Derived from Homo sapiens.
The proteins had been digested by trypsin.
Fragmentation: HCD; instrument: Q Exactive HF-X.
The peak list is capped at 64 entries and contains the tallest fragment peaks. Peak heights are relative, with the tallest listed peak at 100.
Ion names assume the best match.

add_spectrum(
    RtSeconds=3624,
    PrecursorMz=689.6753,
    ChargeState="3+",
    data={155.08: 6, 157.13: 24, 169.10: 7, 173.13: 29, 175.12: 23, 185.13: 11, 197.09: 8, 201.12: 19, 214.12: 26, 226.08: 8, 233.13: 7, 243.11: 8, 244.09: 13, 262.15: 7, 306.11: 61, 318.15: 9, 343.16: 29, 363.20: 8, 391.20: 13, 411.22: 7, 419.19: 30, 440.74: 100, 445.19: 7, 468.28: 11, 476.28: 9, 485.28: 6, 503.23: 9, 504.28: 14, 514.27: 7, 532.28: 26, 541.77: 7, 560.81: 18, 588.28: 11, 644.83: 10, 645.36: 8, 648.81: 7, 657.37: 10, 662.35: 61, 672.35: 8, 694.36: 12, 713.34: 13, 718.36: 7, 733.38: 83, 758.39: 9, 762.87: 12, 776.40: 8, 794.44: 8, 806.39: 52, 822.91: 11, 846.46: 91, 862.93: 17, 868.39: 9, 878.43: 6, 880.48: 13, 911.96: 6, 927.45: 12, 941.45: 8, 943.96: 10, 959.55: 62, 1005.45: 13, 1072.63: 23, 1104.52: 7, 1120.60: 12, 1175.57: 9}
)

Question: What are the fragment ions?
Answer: y1 at 175.12 | y7 at 880.48 | y7++ at 440.74 | y9++ at 541.77 | y11++ at 648.81 | y12++ at 713.34 | y13++ at 762.87 | y14++ at 806.39 | y15++ at 862.93 | y16++ at 927.45 | b2 at 214.12 | b3 at 343.16 | b2-NH3 at 197.09

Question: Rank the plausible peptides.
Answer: VNEISVEVDSDPRAAYFR [confident, 99%]
Apparently also in the isolation window: TGM(ox)ILLAGEITSR (2+), giving y2 at 262.15 | b3 at 306.11 | y3 at 363.20 | b4 at 419.19 | y4 at 476.28 | b5 at 532.28 | b6 at 645.36 | y6 at 662.35 | y7 at 733.38 | y8 at 846.46 | y9 at 959.55 | y10 at 1072.63